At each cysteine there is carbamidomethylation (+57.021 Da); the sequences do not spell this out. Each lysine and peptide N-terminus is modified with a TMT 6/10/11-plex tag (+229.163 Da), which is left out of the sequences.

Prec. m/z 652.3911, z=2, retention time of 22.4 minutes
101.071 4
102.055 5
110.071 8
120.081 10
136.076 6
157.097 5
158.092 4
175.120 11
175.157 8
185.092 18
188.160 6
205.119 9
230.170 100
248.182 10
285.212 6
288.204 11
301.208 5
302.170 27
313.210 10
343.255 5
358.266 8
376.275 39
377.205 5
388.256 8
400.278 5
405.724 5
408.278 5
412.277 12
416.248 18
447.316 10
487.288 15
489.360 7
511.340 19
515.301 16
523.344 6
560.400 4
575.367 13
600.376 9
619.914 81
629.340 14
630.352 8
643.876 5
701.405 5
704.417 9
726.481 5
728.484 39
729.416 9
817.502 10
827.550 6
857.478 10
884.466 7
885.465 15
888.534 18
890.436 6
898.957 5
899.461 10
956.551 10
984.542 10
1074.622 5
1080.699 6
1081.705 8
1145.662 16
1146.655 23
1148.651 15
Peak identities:
ion	m/z
Q immonium	101.071
E immonium	102.055
cleaved tag	230.170
y1-18	358.266
y1	376.275
a1	388.256
b1	416.248
y2	447.316
b2	487.288
y3	575.367
b3	600.376
prec-17^2+	643.876
y4	704.417
b4	729.416
y5	817.502
b5	857.478
y6	888.534
Best hit: WALEQAK
Confidence: 99%
Chemical formula: C55[13C]8H100N12[15N]2O15
Calculated monoisotopic mass: 1302.7702 Da
Mass error: -1.9 ppm
Matched intensity: 35%
Backbone bonds with an ion: 6 of 6
Protein's organism: Gallus gallus
Precursor neutral mass: 1302.768 Da

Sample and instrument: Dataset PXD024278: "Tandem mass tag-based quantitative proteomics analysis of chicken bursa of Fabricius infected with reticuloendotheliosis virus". Species sampled: Gallus gallus. Conditions of this sample: strain: specific-pathogen-free chicken; material: bursa of Fabricius; fraction: 5. The protein sample was treated with trypsin for digestion. MS/MS on Q Exactive Plus, fragmentation by HCD.